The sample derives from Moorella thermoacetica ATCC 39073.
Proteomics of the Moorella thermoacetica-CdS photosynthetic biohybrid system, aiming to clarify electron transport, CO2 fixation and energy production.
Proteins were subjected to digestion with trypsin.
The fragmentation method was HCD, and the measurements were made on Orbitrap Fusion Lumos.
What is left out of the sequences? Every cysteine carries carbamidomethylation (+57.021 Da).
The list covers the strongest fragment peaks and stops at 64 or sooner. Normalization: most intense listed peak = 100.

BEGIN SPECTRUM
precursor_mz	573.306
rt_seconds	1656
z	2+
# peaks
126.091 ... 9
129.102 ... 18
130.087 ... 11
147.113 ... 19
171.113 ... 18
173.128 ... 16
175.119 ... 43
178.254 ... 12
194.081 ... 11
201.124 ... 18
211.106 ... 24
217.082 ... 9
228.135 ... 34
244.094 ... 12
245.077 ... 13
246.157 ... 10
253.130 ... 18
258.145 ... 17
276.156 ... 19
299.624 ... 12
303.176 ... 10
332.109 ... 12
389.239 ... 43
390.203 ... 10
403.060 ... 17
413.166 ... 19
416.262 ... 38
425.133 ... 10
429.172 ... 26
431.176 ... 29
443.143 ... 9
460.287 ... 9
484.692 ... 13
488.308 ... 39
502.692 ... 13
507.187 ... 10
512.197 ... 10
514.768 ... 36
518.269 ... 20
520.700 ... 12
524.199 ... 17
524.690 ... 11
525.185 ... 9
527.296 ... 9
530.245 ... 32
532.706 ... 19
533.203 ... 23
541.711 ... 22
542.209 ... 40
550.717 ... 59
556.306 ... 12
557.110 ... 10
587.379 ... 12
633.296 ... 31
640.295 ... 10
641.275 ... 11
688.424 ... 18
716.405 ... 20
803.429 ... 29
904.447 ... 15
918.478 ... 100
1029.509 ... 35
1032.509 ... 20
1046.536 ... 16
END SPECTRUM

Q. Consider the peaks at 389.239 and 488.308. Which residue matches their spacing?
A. With a residue mass of 99.068, valine (V) matches the gap of 99.069.

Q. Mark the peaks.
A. y1-H2O (129.102) | y1-NH3 (130.087) | y1 (147.113) | b2-NH3 (211.106) | b2 (228.135) | y2-H2O (258.145) | y2 (276.156) | int(DDT) (332.109) | y3 (389.239) | int(DDTV) (431.176) | y4 (488.308) | y9-H2O(2+) (514.768) | b5-NH3 (542.209) | y5 (587.379) | b6-H2O (640.295) | b6-NH3 (641.275) | y6 (688.424) | y8 (918.478) | y9-NH3 (1029.509) | y9 (1046.536)

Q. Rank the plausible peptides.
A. VQDDTVVIEK
Certainty: high, 99%

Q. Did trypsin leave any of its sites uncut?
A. No site was missed.

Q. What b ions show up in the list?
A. b2.

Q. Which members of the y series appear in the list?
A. y1, y2, y3, y4, y5, y6, y8 and y9.